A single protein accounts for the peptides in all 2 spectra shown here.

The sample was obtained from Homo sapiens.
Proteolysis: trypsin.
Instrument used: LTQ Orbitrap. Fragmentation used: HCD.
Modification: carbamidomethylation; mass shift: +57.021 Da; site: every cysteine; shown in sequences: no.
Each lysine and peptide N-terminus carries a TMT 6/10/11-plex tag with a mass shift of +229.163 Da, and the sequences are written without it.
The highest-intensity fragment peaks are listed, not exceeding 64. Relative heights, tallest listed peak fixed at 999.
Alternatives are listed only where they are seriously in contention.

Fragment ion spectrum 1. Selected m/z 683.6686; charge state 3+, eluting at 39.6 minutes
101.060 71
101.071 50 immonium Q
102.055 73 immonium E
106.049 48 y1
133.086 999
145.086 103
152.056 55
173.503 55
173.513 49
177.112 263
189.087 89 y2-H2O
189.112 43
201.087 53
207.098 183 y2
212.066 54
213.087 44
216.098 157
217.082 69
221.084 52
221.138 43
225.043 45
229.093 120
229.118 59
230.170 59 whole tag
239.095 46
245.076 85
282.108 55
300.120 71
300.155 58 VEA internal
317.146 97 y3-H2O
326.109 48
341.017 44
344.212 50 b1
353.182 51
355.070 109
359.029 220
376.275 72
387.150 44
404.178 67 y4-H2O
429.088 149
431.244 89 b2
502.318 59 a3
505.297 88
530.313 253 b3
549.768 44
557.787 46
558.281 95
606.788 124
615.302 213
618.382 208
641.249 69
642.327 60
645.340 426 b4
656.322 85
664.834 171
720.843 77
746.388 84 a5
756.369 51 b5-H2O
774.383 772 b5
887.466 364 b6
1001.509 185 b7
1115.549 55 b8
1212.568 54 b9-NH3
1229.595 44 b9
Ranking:
* NSVDELNNNVEAVSQTS (0.99)

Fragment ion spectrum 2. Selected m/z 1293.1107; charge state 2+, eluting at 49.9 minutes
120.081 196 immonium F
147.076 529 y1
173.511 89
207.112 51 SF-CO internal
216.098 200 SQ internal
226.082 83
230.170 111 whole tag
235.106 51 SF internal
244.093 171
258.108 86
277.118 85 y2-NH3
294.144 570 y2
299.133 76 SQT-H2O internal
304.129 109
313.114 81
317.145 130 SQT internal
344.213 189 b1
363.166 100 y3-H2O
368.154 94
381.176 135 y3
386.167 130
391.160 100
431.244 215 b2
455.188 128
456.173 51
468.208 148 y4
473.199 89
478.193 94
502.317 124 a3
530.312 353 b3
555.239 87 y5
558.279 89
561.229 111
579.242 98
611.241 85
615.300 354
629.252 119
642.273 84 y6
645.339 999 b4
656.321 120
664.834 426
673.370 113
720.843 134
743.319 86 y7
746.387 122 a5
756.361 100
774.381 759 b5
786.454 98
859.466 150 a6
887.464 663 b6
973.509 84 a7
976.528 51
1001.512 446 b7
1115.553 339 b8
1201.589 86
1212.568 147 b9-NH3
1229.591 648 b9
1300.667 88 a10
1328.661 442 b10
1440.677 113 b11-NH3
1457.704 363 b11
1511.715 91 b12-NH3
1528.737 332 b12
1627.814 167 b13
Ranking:
* NSVDELNNNVEAVSQTSSSSFQ (0.99)

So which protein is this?
Fibrinogen beta chain (FGB, P02675).

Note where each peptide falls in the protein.
NSVDELNNNVEAVSQTS (125-141), NSVDELNNNVEAVSQTSSSSFQ (125-146).

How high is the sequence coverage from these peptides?
4% of the protein: 22 of 491 residues.